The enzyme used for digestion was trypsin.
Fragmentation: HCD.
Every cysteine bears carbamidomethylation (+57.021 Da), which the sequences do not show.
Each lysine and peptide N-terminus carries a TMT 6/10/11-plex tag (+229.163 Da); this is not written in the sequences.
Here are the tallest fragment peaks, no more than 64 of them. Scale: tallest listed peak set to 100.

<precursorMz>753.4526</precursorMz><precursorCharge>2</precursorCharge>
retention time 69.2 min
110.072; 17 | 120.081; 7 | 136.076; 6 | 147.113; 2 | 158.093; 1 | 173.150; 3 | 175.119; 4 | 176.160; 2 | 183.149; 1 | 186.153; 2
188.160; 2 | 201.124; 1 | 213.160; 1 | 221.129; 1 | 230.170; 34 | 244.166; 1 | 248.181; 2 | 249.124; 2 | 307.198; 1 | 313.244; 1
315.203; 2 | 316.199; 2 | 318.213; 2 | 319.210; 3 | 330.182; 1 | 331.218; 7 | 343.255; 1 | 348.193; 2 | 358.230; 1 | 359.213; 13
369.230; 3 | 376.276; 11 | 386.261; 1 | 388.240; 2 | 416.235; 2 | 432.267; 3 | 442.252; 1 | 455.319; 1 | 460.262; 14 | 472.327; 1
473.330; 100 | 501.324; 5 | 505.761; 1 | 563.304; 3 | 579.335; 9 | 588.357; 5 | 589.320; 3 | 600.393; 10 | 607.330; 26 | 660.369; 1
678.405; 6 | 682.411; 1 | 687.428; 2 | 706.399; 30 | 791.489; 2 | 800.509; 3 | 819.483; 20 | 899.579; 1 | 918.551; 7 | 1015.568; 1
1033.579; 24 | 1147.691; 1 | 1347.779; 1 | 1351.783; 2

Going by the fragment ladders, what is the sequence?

The precursor, m/z 753.4526 with charge state 2+, has neutral mass 1504.891 Da.

y series read C-terminus first; origin at water plus a proton (19.018):
y1 376.276: +357.258 = K(+229.16)
y2 473.330: +97.054 = P
y3 588.357: +115.027 = D
y4 687.428: +99.071 = V
y5 800.509: +113.081 = L/I
y6 899.579: +99.070 = V
y8 1147.691: +248.112 = tentatively F + T, order unknown
Interval from the last y ion to the full peptide (MH+): 358.21 = E with the terminal +229.16

b ladder as read from the N-terminus, with a proton (1.007) as the base:
b1 359.213: +358.206 = E with the terminal +229.16
b2 460.262: +101.049 = T
b3 607.330: +147.068 = F
b4 706.399: +99.069 = V
b5 819.483: +113.084 = L/I
b6 918.551: +99.068 = V
b7 1033.579: +115.028 = D
MH+ less water exceeds the last b ion by 454.31, corresponding to tentatively K(+229.16) + P, order unknown

So the match is ETFVLVDPK, and its mass works out to 1504.891 Da. The steps do not tell L from I, so the letters chosen there are not shown by the ladders.

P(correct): 0.99
Peak assignments:
120.081  imm. F
213.160  internal-VL
221.129  internal-TF-CO
230.170  whole tag
249.124  internal-TF
330.182  internal-TFV-H2O
331.218  a1
348.193  internal-TFV
359.213  b1
376.276  y1
432.267  a2
442.252  b2-H2O
455.319  y2-H2O
460.262  b2
473.330  y2
579.335  a3
588.357  y3
589.320  b3-H2O
607.330  b3
678.405  a4
687.428  y4
706.399  b4
791.489  a5
800.509  y5
819.483  b5
899.579  y6
918.551  b6
1015.568  b7-H2O
1033.579  b7
1147.691  y8